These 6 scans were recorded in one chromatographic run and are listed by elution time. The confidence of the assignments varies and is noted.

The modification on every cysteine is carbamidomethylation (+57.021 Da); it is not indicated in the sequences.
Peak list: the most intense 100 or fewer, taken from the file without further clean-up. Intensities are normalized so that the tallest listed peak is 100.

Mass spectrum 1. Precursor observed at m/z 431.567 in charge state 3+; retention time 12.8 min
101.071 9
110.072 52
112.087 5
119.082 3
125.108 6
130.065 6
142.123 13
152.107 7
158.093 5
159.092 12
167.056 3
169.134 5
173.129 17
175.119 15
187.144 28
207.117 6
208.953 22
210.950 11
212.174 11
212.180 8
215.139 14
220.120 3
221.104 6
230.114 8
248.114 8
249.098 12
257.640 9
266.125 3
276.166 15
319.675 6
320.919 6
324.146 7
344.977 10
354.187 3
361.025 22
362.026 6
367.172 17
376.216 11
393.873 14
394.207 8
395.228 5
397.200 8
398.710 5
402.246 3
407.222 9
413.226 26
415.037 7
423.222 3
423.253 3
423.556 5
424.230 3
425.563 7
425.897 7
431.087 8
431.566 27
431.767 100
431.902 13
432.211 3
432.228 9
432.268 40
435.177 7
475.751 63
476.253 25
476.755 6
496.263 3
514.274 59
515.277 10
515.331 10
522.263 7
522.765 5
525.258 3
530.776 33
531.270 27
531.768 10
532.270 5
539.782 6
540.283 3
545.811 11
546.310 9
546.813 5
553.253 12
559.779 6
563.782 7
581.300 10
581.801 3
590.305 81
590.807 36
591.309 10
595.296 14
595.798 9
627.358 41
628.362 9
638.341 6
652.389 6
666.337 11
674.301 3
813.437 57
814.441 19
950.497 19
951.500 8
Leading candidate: LTQHWITHTR - near certain, 99%
Modified residues: none
Taxon: Homo sapiens
Order not fixed by the main ion series: none
Annotated peaks: 101.071 = imm Q; 110.072 = imm H; 112.087 = imm R-17; 158.093 = y_1-17; 159.092 = imm W; 175.119 = y_1; 187.144 = a_2; 207.117 = y_3^2; 215.139 = b_2; 230.114 = int(TQ); 257.640 = y_4^2; 266.125 = int(QH); 276.166 = y_2; 324.146 = int(HW); 367.172 = int(TQH); 393.873 = y_9^3; 394.207 = y_9^3+i; 398.710 = y_6-17^2; 407.222 = y_6^2; 413.226 = y_3; 425.563 = p-18^3; 425.897 = p-18^3+i; 431.566 = p^3; 431.902 = p^3+i; 475.751 = y_7^2; 476.253 = y_7^2+i; 476.755 = y_7^2+2i; 496.263 = y_4-18; 514.274 = y_4; 515.277 = y_4+i; 530.776 = y_8-18^2; 531.270 = y_8-17^2; 531.768 = y_8-17^2+i; 532.270 = y_8-17^2+2i; 539.782 = y_8^2; 540.283 = y_8^2+i; 553.253 = int(TQHW); 581.300 = y_9-18^2; 581.801 = y_9-18^2+i; 590.305 = y_9^2; 590.807 = y_9^2+i; 591.309 = y_9^2+2i; 627.358 = y_5; 628.362 = y_5+i; 638.341 = a_5; 666.337 = b_5; 813.437 = y_6; 814.441 = y_6+i; 950.497 = y_7; 951.500 = y_7+i

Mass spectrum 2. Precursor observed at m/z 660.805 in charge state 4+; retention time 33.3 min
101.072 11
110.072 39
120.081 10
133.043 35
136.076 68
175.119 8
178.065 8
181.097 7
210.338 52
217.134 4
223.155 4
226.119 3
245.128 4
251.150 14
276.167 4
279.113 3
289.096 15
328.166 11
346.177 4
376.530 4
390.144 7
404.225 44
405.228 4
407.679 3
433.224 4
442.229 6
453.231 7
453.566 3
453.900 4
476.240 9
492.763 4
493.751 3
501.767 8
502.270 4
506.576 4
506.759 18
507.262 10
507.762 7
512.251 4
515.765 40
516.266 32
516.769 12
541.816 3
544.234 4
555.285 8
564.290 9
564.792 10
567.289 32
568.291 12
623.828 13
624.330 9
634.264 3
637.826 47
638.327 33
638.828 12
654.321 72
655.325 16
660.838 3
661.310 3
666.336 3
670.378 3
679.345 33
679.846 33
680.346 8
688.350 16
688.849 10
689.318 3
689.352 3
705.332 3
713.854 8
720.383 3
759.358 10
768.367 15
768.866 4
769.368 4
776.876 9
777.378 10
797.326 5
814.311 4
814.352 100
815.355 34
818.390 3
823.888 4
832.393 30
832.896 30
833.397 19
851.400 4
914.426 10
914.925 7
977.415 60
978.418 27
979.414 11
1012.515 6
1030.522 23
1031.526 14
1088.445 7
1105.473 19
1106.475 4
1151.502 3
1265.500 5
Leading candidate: HLHIHSGTFPFTCQYCSYGATR - near certain, 99%
Modified residues: only the fixed ones
Taxon: Homo sapiens
Order not fixed by the main ion series: H1-L2, H3-T8, G19-A20
Annotated peaks: 101.072 = imm Q; 110.072 = imm H; 120.081 = imm F; 133.043 = imm C(cam); 136.076 = imm Y; 175.119 = y_1; 217.134 = int(FP-28); 223.155 = a_2; 245.128 = int(FP); 251.150 = b_2; 276.167 = y_2; 289.096 = int(CQ); 328.166 = int(TFP-18); 346.177 = int(TFP); 376.530 = b_10^3; 390.144 = int(TCQ); 404.225 = y_4; 405.228 = y_4+i; 407.679 = y_7^2; 433.224 = b_8-18^2; 442.229 = b_8^2; 506.759 = b_9-18^2; 507.262 = b_9-18^2+i; 507.762 = b_9-18^2+2i; 515.765 = b_9^2; 516.266 = b_9^2+i; 516.769 = b_9^2+2i; 544.234 = y_9-18^2; 555.285 = b_10-18^2; 564.290 = b_10^2; 564.792 = b_10^2+i; 567.289 = y_5; 568.291 = y_5+i; 634.264 = int(PFTCQ); 637.826 = b_11^2; 638.327 = b_11^2+i; 638.828 = b_11^2+2i; 654.321 = y_6; 655.325 = y_6+i; 679.345 = b_12-18^2; 679.846 = b_12-18^2+i; 680.346 = b_12-18^2+2i; 688.350 = b_12^2; 688.849 = b_12^2+i; 689.352 = b_12^2+2i; 759.358 = b_13-18^2; 768.367 = b_13^2; 768.866 = b_13^2+i; 769.368 = b_13^2+2i; 797.326 = y_7-17; 814.352 = y_7; 815.355 = y_7+i; 823.888 = b_14-17^2; 832.393 = b_14^2; 832.896 = b_14^2+i; 833.397 = b_14^2+2i; 977.415 = y_8; 978.418 = y_8+i; 979.414 = y_8+2i; 1012.515 = b_9-18; 1030.522 = b_9; 1031.526 = b_9+i; 1088.445 = y_9-17; 1105.473 = y_9; 1106.475 = y_9+i; 1265.500 = y_10

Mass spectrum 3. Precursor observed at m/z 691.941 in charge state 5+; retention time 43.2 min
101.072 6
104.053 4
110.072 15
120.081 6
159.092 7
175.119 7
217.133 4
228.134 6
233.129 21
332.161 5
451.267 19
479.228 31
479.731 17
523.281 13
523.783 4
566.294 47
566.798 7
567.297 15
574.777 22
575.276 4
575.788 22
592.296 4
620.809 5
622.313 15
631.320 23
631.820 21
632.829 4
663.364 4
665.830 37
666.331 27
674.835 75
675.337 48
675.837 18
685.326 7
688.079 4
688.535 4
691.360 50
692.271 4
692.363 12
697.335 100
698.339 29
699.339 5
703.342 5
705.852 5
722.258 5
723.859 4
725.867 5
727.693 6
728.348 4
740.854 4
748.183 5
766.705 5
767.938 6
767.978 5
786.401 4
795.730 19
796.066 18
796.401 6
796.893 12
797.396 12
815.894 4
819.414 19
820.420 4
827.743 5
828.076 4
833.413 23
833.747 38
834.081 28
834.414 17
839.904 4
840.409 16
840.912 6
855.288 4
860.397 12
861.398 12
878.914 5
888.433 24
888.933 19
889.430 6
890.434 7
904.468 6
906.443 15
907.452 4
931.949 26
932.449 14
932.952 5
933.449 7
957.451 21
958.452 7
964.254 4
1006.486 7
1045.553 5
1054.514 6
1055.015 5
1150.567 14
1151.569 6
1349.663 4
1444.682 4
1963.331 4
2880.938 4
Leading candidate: ISPHRNPTAASESPFSPPHPYINPYMDYIR at M+1 - very likely, 90%
Modified residues: none
Taxon: Homo sapiens
Order not fixed by the main ion series: I1-A10, S11-E12, P14-F15, P18-H19, Y21-N23, Y28-I29
Annotated peaks: 104.053 = imm M; 110.072 = imm H; 120.081 = imm F; 175.119 = y_1; 228.134 = int(IN); 332.161 = int(SPF); 451.267 = y_3; 479.228 = y_7^2; 479.731 = y_7^2+i; 523.281 = b_10^2; 523.783 = b_10^2+i; 566.294 = y_4; 567.297 = y_4+i; 622.313 = b_12-18^2; 631.320 = b_12^2; 631.820 = b_12^2+i; 665.830 = b_13-18^2; 666.331 = b_13-18^2+i; 674.835 = b_13^2; 675.337 = b_13^2+i; 675.837 = b_13^2+2i; 697.335 = y_5; 698.339 = y_5+i; 699.339 = y_5+2i; 703.342 = b_20^3; 796.893 = b_15^2; 797.396 = b_15^2+i; 833.413 = b_23^3; 833.747 = b_23^3+i; 834.081 = b_23^3+2i; 834.414 = b_23^3+3i; 839.904 = y_13^2; 840.409 = b_16^2; 840.912 = b_16^2+i; 860.397 = y_6; 861.398 = y_6+i; 888.433 = y_14^2; 888.933 = y_14^2+i; 889.430 = y_14^2+2i; 931.949 = y_15^2; 932.449 = y_15^2+i; 932.952 = y_15^2+2i; 933.449 = y_15^2+3i; 957.451 = y_7; 958.452 = y_7+i; 1045.553 = b_10; 1054.514 = b_20^2; 1055.015 = b_20^2+i; 1444.682 = y_11

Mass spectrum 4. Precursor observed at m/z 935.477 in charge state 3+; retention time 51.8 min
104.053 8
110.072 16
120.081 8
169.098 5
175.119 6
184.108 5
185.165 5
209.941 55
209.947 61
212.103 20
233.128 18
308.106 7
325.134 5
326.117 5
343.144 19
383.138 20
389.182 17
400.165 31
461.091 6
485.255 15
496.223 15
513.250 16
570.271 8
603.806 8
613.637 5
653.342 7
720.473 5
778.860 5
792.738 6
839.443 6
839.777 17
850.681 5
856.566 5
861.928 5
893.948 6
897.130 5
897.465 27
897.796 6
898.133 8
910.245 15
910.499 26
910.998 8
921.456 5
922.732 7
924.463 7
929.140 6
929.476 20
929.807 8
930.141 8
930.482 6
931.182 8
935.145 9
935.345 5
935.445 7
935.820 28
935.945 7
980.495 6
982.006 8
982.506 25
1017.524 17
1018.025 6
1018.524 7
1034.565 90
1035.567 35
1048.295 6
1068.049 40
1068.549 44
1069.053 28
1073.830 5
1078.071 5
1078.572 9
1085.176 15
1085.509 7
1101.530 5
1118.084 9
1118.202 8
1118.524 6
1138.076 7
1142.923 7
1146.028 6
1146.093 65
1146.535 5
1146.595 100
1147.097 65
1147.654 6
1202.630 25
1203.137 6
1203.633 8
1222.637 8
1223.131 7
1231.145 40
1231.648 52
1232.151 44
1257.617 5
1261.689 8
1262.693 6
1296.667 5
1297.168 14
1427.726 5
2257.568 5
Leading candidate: NPMGIGVTATNFTTHNIPQTFTTAIR at M+1 - very likely, 90%
Modified residues: none
Taxon: Homo sapiens
Order not fixed by the main ion series: T10-H15, P18-I25
Annotated peaks: 104.053 = imm M; 110.072 = imm H; 120.081 = imm F; 175.119 = y_1; 184.108 = a_2; 212.103 = b_2; 325.134 = b_3-18; 326.117 = b_3-17; 343.144 = b_3; 383.138 = b_4-17; 400.165 = b_4; 485.255 = a_5; 496.223 = b_5-17; 513.250 = b_5; 570.271 = b_6; 897.130 = y_25^3; 897.465 = y_25^3+i; 897.796 = y_25^3+2i; 898.133 = y_25^3+3i; 924.463 = b_10-18; 929.140 = p-18^3; 929.476 = p-17^3; 929.807 = p-17^3+i; 930.141 = p-17^3+2i; 930.482 = p-17^3+3i; 935.145 = p^3; 982.006 = y_17^2; 982.506 = y_17^2+i; 1017.524 = y_18^2; 1018.025 = y_18^2+i; 1018.524 = y_18^2+2i; 1034.565 = y_9; 1035.567 = y_9+i; 1068.049 = y_19^2; 1068.549 = y_19^2+i; 1069.053 = y_19^2+2i; 1146.093 = y_21^2; 1146.595 = y_21^2+i; 1147.097 = y_21^2+2i; 1147.654 = y_10; 1202.630 = y_22^2; 1203.137 = y_22^2+i; 1203.633 = y_22^2+2i; 1222.637 = y_23-17^2; 1223.131 = y_23-17^2+i; 1231.145 = y_23^2; 1231.648 = y_23^2+i; 1232.151 = y_23^2+2i; 1261.689 = y_11; 1262.693 = y_11+i; 1296.667 = y_24^2; 1297.168 = y_24^2+i

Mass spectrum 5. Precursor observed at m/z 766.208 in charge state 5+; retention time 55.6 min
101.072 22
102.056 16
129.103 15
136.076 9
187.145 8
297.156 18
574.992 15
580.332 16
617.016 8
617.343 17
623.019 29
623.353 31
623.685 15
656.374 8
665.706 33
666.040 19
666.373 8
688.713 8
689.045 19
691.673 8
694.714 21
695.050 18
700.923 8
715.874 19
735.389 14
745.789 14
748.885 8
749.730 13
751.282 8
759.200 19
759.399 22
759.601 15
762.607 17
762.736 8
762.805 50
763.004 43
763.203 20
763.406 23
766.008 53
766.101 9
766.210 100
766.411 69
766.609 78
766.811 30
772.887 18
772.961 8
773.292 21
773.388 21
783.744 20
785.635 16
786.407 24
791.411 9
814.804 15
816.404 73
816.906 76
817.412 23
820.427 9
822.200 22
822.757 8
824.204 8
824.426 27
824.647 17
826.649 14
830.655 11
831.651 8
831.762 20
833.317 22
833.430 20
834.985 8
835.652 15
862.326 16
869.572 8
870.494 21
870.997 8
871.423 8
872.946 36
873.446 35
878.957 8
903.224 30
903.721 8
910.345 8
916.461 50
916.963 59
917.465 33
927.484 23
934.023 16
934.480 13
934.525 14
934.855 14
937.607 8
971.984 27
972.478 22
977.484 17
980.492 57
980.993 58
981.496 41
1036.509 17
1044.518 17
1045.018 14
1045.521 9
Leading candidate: LRSEIDNVKKQISNLQQSISDAEQRGENALKDAK at M+1 - toss-up, 60%
Annotated peaks: 101.072 = imm Q; 102.056 = imm E; 129.103 = y_1-18; 580.332 = b_15^3; 623.019 = b_16^3; 623.353 = b_16^3+i; 623.685 = b_16^3+2i; 656.374 = b_11^2; 665.706 = b_17^3; 666.040 = b_17^3+i; 666.373 = b_17^3+2i; 694.714 = b_18^3; 695.050 = b_18^3+i; 762.607 = p-17^5; 762.805 = p-17^5+i; 763.004 = p-17^5+2i; 763.203 = p-17^5+3i; 766.008 = p^5; 766.210 = p^5+i; 766.411 = p^5+2i; 766.609 = p^5+3i; 772.887 = y_14^2; 773.388 = y_14^2+i; 816.404 = y_15^2; 816.906 = y_15^2+i; 817.412 = y_15^2+2i; 872.946 = y_16^2; 873.446 = y_16^2+i; 916.461 = y_17^2; 916.963 = y_17^2+i; 917.465 = y_17^2+2i; 927.484 = b_8; 934.023 = b_16^2; 934.525 = b_16^2+i; 971.984 = y_18-17^2; 972.478 = y_18-17^2+i; 980.492 = y_18^2; 980.993 = y_18^2+i; 981.496 = y_18^2+2i; 1044.518 = y_19^2; 1045.018 = y_19^2+i; 1045.521 = y_19^2+2i

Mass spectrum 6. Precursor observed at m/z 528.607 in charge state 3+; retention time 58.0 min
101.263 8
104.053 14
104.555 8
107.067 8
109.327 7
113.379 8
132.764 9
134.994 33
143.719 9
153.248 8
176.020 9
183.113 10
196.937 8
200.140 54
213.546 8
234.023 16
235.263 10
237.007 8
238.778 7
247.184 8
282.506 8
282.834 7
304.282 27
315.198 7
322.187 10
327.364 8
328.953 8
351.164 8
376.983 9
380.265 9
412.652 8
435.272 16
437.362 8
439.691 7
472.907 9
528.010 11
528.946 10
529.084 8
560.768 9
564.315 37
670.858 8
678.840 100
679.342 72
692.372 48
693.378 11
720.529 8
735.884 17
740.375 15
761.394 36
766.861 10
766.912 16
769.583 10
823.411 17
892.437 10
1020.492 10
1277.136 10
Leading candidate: NLYRDVMQEIFR - near certain, 99%
Modified residues: none
Taxon: Homo sapiens
Order not fixed by the main ion series: N1-L2, Y3-V6, F11-R12
Annotated peaks: 104.053 = imm M; 200.140 = a_2; 322.187 = y_2; 435.272 = y_3; 564.315 = y_4; 678.840 = y_10^2; 679.342 = y_10^2+i; 692.372 = y_5; 693.378 = y_5+i; 761.394 = b_6; 823.411 = y_6; 892.437 = b_7; 1020.492 = b_8

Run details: Species sampled: Homo sapiens. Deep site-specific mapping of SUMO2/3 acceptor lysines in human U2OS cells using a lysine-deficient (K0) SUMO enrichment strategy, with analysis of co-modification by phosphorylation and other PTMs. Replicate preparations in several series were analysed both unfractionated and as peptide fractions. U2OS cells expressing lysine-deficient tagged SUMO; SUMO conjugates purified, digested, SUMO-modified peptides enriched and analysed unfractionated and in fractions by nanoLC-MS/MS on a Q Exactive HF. The sample: strain: U2OS; material: cells; method: Q Exactive HF; fraction: F6. Enzymatic digestion was performed using trypsin. The method of fragmentation was HCD.